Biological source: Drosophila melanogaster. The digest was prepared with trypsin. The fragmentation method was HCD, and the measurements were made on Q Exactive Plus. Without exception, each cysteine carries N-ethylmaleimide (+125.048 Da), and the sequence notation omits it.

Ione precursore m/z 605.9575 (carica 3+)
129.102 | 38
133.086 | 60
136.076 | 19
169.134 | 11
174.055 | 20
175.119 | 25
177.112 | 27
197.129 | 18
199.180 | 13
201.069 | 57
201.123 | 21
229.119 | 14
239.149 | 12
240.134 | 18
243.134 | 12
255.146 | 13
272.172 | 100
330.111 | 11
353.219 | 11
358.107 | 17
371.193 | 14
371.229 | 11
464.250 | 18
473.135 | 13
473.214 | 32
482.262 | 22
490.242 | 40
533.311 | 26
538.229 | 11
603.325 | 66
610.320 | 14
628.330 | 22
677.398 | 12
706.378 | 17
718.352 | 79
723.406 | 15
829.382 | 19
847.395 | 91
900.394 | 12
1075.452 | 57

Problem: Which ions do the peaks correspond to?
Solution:
175.119	y1
272.172	y2
490.242	y3
603.325	y4
718.352	y5
847.395	y6
1075.452	y7
538.229	y7++
371.229	b3
628.330	b5
255.146	y2-NH3
473.214	y3-NH3
829.382	y6-H2O
240.134	b2-H2O
353.219	b3-H2O
177.112	b3-H2O++
482.262	b4-H2O
610.320	b5-H2O
723.406	b6-H2O
201.123	internal DL-CO
229.119	internal DL
243.134	internal LE
330.111	internal CE-CO
358.107	internal CE
371.193	internal LEQ
473.135	internal CED

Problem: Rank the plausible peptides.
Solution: EKLEQLCEDLW[+31.9898]PR (prob. 0.90)

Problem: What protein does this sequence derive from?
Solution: Hypoxia up-regulated protein 1 (Grp170, O46067), residues 332 to 344; number of other genes with the same peptide: 1.

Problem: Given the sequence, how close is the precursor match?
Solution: The deviation from the calculated m/z of 605.9576 is -0.1 ppm.